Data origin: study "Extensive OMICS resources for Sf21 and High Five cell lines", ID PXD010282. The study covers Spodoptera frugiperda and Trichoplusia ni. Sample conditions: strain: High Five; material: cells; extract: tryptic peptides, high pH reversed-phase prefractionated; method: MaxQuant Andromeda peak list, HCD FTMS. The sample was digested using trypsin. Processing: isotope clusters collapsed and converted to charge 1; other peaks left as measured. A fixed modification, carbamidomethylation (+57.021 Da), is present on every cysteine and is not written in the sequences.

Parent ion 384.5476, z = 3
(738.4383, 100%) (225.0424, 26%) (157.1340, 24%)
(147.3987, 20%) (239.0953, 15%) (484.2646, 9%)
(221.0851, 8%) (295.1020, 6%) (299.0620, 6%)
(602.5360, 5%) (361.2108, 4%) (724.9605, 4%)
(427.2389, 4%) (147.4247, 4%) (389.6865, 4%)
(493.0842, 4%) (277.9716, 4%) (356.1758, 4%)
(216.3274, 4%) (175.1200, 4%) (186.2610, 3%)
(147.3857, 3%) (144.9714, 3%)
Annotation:
ion	m/z
a2	157.1340
y1	175.1200
y6-NH3^2	361.2108
y7^2	427.2389
y8^2	484.2646
y6	738.4383
Best hit: ALNDPNRPVR (90%)
Modified residues: none
Mass error: +0.2 ppm
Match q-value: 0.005
Residues whose order the peaks leave open: A1-L2, P5-V9